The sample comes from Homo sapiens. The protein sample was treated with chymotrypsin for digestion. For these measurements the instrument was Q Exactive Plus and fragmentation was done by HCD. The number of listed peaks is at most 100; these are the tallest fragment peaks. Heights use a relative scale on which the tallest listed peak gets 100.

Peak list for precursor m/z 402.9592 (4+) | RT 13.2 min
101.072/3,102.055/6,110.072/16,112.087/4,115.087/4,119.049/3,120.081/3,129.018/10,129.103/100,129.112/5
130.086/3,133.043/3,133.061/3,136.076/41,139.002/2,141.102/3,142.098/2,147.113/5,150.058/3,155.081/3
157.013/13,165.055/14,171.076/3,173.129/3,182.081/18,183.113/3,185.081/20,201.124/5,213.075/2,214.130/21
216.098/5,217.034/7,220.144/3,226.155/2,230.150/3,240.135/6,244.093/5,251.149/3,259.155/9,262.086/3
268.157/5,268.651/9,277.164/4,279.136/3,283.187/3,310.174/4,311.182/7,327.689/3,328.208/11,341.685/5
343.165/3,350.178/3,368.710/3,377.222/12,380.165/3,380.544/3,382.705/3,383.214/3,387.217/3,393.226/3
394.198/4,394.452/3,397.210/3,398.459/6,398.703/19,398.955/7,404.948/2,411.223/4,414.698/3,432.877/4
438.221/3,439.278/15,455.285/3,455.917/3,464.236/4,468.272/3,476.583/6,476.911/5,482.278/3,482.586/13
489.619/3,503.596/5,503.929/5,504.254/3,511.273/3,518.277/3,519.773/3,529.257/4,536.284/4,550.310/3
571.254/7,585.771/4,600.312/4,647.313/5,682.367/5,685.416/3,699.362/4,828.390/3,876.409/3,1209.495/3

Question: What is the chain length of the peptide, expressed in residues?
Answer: A total of 13 residues.

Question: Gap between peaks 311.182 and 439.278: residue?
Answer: Between the peaks lies a gap of 128.096, matching lysine (K), for which the residue mass is 128.095.

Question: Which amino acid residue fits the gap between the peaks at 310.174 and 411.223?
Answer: The residue matching the gap of 101.049 is threonine (T), residue mass 101.048.

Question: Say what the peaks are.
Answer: y1 182.081, y2 310.174, y3 411.223, y4 571.254, y5^2 350.178, y6 828.390, y6^2 414.698, y7^2 464.236, y9^2 585.771, b2 214.130, b3 311.182, b4 439.278, b4^2 220.144, b5^2 277.164, b6 682.367, b6^2 341.685, b12^3 476.583, y3-NH3 394.198, b5-H2O^2 268.157, b5-NH3^2 268.651, b7-NH3^2 382.705, b9-NH3^2 511.273, a1 129.112, a3 283.187, prec-H2O^4 398.459, prec-NH3^4 398.703, internal-KC[+57.0215]TK 518.277, imm. E 102.055, imm. R-NH3 112.087, imm. C(cam) 133.043, imm. Y 136.076, prec-NH3^4 isotope 398.955

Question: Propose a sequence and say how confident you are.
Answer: RGPKNEVEKC[+57.0215]TKY, probability 99%